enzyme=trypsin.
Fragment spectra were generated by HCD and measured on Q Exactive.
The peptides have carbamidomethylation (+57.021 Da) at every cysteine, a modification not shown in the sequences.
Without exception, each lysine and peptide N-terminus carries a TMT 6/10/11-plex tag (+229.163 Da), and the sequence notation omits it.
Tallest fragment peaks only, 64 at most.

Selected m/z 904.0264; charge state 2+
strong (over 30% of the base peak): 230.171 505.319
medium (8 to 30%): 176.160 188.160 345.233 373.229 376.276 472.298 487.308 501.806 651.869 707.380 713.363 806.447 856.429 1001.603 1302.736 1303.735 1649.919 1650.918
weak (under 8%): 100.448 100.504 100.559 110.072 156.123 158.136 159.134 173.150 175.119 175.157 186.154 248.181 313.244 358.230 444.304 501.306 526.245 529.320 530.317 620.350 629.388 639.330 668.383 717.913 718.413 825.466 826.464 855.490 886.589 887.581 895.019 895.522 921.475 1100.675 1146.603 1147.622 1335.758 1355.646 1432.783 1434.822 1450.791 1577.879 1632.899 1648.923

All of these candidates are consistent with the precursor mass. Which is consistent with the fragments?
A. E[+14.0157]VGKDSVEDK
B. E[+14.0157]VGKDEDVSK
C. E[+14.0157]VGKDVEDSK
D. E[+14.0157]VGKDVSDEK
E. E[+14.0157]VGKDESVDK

Best fit: D
Match counts for b and y ions: 14 for A, 13 for B, 15 for C, 19 for D and 13 for E.

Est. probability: 0.90
Fragment annotation: cleaved tag = 230.171 | a1 = 345.233 | b1 = 373.229 | y1 = 376.276 | a2 = 444.304 | b2 = 472.298 | y2-H2O = 487.308 | b5(2+) = 501.306 | y2 = 505.319 | b3 = 529.320 | int(GKD) = 530.317 | y3 = 620.350 | int(VGKD) = 629.388 | b8(2+) = 651.869 | y8(2+) = 668.383 | y4 = 707.380 | y9(2+) = 717.913 | y5 = 806.447 | b4 = 886.589 | precursor-H2O(2+) = 895.019 | precursor-NH3(2+) = 895.522 | y6 = 921.475 | b5 = 1001.603 | b6 = 1100.675 | b8 = 1302.736 | b8+i = 1303.735 | y8 = 1335.758 | y9 = 1434.822